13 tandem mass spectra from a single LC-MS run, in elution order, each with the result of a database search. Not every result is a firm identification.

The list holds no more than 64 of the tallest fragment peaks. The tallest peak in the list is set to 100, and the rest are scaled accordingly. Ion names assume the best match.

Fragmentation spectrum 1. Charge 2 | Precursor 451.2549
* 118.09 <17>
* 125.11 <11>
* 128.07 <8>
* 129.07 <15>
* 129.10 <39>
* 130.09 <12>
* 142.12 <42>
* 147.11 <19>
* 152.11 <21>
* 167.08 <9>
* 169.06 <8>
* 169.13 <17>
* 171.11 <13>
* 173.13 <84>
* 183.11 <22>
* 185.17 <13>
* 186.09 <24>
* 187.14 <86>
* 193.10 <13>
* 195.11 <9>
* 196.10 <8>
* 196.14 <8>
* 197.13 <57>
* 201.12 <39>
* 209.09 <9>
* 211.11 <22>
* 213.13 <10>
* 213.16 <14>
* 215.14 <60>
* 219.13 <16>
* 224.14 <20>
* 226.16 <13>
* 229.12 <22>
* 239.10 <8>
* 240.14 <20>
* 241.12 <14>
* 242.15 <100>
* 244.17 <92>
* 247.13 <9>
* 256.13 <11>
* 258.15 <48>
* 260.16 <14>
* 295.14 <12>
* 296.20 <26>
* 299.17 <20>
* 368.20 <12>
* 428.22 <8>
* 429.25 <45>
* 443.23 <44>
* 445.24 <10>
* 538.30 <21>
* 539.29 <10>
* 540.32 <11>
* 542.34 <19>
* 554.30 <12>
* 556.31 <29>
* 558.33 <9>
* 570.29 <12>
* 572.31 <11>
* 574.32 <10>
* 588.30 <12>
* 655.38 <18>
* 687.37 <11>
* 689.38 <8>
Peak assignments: -
Match: no peptide assigned

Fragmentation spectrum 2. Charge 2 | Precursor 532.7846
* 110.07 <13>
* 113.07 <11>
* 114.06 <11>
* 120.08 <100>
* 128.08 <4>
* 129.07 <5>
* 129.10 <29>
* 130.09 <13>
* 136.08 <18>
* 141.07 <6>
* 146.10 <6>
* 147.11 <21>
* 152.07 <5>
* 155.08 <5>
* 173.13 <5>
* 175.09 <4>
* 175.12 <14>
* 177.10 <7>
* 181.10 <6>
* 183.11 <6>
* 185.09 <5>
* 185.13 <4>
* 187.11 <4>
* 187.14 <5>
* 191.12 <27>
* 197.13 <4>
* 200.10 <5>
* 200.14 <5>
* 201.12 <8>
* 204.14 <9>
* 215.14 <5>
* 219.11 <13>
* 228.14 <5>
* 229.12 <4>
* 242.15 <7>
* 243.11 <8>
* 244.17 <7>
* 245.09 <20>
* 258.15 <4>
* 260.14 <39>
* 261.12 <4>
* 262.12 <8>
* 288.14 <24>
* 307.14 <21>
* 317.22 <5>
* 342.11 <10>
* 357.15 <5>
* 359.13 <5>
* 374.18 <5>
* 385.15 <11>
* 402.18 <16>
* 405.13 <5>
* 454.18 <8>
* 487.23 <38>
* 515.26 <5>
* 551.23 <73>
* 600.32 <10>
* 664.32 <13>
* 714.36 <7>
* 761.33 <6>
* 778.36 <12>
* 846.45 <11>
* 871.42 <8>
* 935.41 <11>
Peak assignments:
120.08,imm. F
129.10,y(1)-H2O
130.09,y(1)-NH3
147.11,y(1)
187.11,y(2)-NH3
191.12,a(2)
204.14,y(2)
219.11,b(2)
317.22,y(3)
846.45,y(7)
Match: AFAQQW[Oxidation]LGK (low, 50%)

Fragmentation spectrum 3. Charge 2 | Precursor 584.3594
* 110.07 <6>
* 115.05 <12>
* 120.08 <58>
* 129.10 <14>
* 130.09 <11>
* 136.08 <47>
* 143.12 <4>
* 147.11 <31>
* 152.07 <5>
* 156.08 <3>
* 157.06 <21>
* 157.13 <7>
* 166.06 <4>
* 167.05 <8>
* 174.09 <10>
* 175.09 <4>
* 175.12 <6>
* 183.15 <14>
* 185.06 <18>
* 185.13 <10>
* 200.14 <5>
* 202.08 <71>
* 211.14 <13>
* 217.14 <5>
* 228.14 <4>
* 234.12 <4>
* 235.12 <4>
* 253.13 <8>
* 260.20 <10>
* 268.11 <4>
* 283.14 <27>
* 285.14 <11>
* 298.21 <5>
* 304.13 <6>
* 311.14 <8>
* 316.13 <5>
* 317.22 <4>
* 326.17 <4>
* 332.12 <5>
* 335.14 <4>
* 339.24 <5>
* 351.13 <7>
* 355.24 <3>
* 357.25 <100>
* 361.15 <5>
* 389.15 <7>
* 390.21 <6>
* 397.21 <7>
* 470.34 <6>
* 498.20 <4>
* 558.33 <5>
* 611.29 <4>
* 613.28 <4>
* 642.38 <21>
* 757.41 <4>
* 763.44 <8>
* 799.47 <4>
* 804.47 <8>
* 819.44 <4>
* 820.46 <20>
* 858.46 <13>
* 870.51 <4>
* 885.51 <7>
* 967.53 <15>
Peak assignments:
129.10,y(1)-H2O
130.09,y(1)-NH3
147.11,y(1)
157.13,a(2)
185.13,b(2)
298.21,b(3)
317.22,y(3)
558.33,y(6)
763.44,b(8)-NH3
799.47,y(8)
870.51,y(9)
Match: ALLALQGP[Oxidation]AAVK (low, 40%)

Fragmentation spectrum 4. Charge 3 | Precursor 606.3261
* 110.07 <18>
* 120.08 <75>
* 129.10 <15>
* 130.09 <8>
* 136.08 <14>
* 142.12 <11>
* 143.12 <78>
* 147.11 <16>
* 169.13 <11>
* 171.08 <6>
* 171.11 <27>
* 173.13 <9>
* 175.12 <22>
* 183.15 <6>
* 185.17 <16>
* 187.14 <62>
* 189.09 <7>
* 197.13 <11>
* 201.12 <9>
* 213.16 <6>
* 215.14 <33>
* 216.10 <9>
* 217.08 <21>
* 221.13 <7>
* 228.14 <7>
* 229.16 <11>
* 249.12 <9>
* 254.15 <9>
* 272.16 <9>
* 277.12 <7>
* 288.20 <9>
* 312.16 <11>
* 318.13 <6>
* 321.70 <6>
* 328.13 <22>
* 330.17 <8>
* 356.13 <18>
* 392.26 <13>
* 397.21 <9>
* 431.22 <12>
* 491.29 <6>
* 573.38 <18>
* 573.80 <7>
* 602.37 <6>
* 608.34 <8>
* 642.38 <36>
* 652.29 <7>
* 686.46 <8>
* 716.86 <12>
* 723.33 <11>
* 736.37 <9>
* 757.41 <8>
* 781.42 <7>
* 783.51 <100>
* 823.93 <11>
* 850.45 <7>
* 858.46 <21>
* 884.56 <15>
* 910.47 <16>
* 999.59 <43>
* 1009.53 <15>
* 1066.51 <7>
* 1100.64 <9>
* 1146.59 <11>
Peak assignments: -
Match: not identified

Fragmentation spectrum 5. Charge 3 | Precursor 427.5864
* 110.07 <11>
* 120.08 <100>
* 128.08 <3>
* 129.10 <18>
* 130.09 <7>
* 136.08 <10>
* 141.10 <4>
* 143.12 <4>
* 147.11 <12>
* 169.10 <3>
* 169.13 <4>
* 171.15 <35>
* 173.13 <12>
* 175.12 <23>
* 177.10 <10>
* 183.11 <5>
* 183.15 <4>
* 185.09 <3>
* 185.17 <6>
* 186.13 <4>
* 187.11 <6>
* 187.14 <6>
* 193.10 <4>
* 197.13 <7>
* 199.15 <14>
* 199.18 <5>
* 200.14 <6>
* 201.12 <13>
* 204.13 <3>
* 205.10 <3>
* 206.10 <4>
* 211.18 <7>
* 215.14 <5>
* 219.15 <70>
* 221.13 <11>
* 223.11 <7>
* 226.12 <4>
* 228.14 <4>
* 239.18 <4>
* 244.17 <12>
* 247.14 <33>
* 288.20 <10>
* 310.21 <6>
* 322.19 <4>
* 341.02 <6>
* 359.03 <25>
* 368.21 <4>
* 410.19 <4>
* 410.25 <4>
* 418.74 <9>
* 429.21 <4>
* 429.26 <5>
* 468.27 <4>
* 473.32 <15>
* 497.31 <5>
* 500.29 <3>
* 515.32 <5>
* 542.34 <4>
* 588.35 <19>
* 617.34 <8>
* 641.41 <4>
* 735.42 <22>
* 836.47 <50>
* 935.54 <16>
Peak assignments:
120.08,imm. F
171.15,int VV-CO
173.13,int VT-CO
175.12,y(1)
183.11,int VT-H2O
199.15,int VV
201.12,int VT
219.15,a(2)
247.14,b(2)
288.20,y(2)
368.21,y(5)^2+
418.74,y(6)^2+
468.27,y(7)^2+
473.32,y(3)
588.35,y(4)
735.42,y(5)
836.47,y(6)
935.54,y(7)
Match: VFVVTFDK[Carbamidomethyl]IR (moderate, 75%)

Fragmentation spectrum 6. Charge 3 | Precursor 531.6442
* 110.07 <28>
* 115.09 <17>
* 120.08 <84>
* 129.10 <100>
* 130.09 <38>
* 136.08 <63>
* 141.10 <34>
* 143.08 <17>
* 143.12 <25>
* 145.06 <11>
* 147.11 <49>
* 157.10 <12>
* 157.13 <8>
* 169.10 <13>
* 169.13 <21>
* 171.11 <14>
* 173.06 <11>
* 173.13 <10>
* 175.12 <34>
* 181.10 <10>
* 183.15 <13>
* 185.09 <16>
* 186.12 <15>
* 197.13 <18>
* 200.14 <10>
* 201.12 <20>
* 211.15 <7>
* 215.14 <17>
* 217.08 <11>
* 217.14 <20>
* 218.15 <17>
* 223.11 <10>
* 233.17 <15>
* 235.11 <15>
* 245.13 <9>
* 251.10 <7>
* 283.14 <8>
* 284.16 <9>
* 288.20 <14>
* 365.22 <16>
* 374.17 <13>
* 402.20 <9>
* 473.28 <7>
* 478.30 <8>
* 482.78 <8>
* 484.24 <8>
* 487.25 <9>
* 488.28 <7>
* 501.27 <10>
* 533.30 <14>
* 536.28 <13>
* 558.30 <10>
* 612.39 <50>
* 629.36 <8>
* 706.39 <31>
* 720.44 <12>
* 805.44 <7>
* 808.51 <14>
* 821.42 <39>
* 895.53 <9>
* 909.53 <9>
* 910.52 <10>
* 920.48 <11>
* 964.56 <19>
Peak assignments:
120.08,imm. F
129.10,y(1)-H2O
130.09,y(1)-NH3
147.11,y(1)
200.14,y(2)-H2O
201.12,y(2)-NH3
218.15,y(2)
365.22,y(3)
374.17,int PFE
402.20,b(3)
473.28,a(4)
478.30,y(4)
482.78,y(8)^2+
484.24,b(4)-NH3
501.27,b(4)
558.30,b(9)^2+
629.36,b(5)
720.44,y(6)
964.56,y(8)
Match: K[Carbamidomethyl]SEVKPFEIIFAK (low, 60%) or [Carbamidomethyl]-KSEVKPFEIIFAK (very low, 10%)

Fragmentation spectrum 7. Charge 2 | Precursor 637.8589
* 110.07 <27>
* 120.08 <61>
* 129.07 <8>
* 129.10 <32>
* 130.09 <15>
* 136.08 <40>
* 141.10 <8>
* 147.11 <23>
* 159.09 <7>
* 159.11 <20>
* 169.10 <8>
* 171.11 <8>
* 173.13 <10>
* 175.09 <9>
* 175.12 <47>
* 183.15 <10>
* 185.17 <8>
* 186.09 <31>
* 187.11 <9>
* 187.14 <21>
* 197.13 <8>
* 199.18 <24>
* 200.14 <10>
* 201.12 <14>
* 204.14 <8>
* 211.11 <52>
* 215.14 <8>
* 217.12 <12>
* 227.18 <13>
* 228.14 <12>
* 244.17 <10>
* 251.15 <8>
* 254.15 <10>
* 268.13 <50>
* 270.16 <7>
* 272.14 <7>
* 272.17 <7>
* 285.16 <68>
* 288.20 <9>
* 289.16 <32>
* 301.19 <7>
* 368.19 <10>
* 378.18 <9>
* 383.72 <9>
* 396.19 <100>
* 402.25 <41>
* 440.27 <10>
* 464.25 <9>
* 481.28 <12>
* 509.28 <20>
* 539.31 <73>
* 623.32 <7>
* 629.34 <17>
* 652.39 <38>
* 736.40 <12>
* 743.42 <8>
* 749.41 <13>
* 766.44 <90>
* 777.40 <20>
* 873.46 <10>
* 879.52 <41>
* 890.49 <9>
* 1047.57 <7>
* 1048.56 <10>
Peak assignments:
110.07,imm. H
175.12,y(1)
200.14,a(2)
211.11,b(2)-NH3
228.14,b(2)
251.15,int LH
268.13,b(3)-NH3
272.14,y(2)-NH3
285.16,b(3)
289.16,y(2)
368.19,a(4)
378.18,b(4)-H2O
383.72,y(6)^2+
396.19,b(4)
402.25,y(3)
440.27,y(7)^2+
481.28,a(5)
509.28,b(5)
539.31,y(4)
623.32,b(6)
629.34,precursor-NH3^2+
652.39,y(5)
736.40,b(7)
749.41,y(6)-NH3
766.44,y(6)
873.46,b(8)
879.52,y(7)
1047.57,y(9)
Match: LNGQ[Ammonia-loss]INLHLNR (low, 45%) or LN[Ammonia-loss]GQINLHLNR (very low, 25%)

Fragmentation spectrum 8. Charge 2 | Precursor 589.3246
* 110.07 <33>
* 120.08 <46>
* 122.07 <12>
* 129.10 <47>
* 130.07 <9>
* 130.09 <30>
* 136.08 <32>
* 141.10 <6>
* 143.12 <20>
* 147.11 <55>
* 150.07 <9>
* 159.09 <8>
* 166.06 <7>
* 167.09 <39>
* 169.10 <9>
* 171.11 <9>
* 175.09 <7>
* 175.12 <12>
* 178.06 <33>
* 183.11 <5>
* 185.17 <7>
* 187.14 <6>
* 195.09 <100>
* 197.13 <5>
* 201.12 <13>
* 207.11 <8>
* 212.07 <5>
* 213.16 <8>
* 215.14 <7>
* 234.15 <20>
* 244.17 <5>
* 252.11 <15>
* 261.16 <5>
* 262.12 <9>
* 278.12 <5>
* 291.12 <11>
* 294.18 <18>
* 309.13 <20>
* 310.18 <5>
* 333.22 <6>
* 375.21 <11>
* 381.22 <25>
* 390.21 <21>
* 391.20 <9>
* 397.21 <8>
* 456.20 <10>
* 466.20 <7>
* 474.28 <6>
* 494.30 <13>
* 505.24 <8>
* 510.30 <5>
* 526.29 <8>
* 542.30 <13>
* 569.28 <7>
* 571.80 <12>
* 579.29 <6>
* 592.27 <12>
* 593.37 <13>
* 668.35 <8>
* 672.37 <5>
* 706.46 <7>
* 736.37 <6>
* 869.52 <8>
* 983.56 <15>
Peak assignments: -
Match: unassigned

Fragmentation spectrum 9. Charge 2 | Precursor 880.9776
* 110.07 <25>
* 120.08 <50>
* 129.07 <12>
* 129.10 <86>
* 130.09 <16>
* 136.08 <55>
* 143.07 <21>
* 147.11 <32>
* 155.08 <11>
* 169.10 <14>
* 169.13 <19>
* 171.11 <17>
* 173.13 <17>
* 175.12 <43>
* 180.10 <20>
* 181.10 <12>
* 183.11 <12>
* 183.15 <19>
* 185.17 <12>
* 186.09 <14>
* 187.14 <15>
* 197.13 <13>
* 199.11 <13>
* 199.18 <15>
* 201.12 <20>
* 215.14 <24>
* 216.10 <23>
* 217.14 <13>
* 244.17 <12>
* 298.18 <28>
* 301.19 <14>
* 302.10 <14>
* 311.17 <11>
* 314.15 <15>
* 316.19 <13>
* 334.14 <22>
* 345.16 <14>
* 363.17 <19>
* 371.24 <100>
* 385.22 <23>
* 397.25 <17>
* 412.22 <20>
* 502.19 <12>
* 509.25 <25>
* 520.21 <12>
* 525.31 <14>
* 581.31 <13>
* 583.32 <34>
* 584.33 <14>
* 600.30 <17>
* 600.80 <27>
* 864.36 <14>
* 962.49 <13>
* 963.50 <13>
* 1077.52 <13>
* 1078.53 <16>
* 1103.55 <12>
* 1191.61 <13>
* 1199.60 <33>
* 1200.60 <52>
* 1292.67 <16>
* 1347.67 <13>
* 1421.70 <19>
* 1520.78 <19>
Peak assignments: -
Match: not identified

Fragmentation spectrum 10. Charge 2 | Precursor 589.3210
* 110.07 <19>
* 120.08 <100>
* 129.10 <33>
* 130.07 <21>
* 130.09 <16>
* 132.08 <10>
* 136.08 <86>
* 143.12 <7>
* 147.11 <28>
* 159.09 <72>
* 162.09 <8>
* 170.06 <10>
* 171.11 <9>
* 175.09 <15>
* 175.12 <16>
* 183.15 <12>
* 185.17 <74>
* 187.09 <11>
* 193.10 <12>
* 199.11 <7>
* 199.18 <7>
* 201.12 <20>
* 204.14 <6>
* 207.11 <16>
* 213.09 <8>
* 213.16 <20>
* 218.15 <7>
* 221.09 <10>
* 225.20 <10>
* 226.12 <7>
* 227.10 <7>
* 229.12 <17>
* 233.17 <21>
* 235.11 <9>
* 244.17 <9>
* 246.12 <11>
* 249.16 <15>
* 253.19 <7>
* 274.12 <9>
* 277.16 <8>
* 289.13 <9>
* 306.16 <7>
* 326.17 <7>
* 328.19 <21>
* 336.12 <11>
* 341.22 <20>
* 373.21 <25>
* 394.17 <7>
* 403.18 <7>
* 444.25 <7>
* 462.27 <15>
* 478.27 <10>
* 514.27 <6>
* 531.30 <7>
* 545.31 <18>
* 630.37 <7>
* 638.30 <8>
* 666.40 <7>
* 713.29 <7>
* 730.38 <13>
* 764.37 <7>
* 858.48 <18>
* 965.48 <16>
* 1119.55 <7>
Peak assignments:
120.08,imm. F
129.10,y(1)-H2O
130.09,y(1)-NH3
147.11,y(1)
185.17,a(2)
201.12,y(2)-NH3
213.16,b(2)
218.15,y(2)
328.19,b(3)
478.27,y(4)
638.30,y(5)
965.48,y(8)
Match: VIDLVC[Carbamidomethyl]P[Oxidation]FAK (moderate, 75%)

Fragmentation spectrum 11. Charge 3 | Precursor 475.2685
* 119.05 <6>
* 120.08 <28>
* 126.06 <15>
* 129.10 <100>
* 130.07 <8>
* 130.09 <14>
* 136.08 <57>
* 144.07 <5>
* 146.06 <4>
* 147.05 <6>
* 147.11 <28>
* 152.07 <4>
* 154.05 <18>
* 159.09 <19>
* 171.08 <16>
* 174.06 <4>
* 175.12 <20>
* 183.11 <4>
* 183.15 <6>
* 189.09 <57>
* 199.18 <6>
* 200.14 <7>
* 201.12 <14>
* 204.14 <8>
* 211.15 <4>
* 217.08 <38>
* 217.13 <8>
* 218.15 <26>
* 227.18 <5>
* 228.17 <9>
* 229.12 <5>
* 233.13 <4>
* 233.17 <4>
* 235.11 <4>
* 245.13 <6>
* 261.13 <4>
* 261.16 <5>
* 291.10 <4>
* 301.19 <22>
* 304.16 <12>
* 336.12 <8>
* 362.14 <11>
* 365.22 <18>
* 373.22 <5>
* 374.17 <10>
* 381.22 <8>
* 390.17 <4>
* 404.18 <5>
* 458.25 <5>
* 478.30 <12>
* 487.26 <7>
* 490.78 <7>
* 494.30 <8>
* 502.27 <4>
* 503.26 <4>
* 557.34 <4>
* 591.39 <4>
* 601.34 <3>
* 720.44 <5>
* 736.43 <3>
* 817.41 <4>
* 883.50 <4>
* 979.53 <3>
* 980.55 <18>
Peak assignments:
120.08,imm. F
129.10,y(1)-H2O
130.09,y(1)-NH3
147.11,y(1)
183.11,y(3)^2+
189.09,a(2)
200.14,y(2)-H2O
201.12,y(2)-NH3
217.08,b(2)
218.15,y(2)
365.22,y(3)
390.17,int P[Oxidation]FE
478.30,y(4)
490.78,y(8)^2+
503.26,int P[Oxidation]FEI
591.39,y(5)
720.44,y(6)
980.55,y(8)
Match: SEVKP[Oxidation]FEIIFAK (low, 60%)

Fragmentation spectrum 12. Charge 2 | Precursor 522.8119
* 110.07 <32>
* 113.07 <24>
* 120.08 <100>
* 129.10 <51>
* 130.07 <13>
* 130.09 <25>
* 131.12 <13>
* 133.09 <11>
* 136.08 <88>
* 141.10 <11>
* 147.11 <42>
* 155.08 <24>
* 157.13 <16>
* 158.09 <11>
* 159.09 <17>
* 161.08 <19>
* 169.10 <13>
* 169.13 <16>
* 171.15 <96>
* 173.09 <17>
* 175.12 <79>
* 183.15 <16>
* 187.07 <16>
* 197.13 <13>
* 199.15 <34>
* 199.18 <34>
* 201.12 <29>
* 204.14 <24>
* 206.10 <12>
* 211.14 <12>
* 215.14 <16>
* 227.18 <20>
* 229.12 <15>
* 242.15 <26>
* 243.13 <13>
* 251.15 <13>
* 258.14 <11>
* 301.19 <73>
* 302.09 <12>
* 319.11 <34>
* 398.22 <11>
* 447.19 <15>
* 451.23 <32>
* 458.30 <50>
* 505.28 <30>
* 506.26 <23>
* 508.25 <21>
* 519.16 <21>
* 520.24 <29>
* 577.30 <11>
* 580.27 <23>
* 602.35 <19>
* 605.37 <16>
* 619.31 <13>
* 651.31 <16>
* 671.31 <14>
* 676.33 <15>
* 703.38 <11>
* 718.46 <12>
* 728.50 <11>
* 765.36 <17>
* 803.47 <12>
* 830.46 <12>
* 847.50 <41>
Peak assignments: -
Match: unknown

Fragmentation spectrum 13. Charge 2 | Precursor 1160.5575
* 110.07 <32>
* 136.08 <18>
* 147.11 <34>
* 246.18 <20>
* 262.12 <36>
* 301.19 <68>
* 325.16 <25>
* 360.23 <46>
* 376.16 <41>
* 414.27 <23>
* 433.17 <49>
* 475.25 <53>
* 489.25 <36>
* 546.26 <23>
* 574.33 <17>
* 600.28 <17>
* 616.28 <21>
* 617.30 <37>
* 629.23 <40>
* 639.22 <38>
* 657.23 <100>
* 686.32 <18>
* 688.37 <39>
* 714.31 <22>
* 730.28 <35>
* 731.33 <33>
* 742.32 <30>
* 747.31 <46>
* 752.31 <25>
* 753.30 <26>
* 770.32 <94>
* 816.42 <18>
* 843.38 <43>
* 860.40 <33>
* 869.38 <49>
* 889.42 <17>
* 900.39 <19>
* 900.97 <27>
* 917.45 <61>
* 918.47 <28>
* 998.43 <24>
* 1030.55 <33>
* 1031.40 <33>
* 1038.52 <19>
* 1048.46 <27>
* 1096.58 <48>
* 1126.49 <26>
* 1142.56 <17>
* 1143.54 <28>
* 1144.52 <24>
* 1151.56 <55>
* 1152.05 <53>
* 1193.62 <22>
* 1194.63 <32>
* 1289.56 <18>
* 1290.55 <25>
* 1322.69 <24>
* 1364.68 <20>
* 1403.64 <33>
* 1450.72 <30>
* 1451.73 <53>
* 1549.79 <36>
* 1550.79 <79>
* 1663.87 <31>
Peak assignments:
110.07,imm. H
136.08,imm. Y
147.11,y(1)
246.18,y(2)
360.23,y(3)
475.25,y(4)
574.33,y(5)
629.23,a(6)
639.22,b(6)-H2O
657.23,b(6)
688.37,y(6)
742.32,a(7)
752.31,b(7)-H2O
753.30,b(7)-H2O 13C
770.32,b(7)
816.42,y(7)
869.38,b(8)
998.43,b(9)
1030.55,y(9)
1126.49,b(10)
1193.62,y(10)
1194.63,y(10) 13C
1289.56,b(11)
1450.72,y(12)
1451.73,y(12) 13C
1549.79,y(13)
1550.79,y(13) 13C
Match: EDGSMHIVEQYLTQNVDNVK as its M+1 isotope (high, 95%)
Formula: C98H155N27O36S | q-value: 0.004 | Residues the ladder does not order: E1-H6, L12-T13

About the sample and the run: The sample was digested using trypsin. Instrument: Q Exactive HF-X (fragmentation by HCD).